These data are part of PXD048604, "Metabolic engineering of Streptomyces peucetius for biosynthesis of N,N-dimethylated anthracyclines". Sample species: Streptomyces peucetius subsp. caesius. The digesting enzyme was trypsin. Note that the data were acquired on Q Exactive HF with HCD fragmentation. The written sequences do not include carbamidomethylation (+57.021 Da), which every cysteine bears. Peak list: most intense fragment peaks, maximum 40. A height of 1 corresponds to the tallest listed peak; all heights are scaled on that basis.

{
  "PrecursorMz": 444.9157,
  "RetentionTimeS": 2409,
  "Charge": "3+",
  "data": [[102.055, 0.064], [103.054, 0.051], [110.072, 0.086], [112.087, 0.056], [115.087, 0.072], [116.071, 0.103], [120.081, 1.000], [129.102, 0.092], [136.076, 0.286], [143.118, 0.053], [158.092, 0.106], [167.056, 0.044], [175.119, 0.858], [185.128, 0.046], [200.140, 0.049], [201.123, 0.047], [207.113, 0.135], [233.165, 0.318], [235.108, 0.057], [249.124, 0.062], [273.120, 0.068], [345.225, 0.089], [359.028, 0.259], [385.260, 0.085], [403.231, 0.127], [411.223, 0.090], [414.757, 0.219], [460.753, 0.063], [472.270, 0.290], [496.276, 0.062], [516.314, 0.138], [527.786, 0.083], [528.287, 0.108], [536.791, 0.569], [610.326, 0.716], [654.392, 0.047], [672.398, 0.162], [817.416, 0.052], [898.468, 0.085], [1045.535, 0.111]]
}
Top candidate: LFEDRGVILDR
Confidence in the match: very high
Elemental formula: C59H97N17O18 | Error: +4.1 ppm | Bond coverage: 8 of 10 | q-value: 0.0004 | Residues the ladder does not order: G6-V7, L9-D10
Fragment assignments:
| m/z | ion |
|---|---|
| 102.055 | imm. E |
| 112.087 | imm. R-NH3 |
| 120.081 | imm. F |
| 158.092 | y1-NH3 |
| 175.119 | y1 |
| 233.165 | a2 |
| 273.120 | y2-NH3 |
| 403.231 | y3 |
| 414.757 | y7 2+ |
| 472.270 | y8 2+ |
| 516.314 | y4 |
| 527.786 | y9-H2O 2+ |
| 528.287 | y9-H2O 2+ isotope |
| 536.791 | y9 2+ |
| 610.326 | y10 2+ |
| 654.392 | y6-H2O |
| 672.398 | y6 |
| 817.416 | b7 |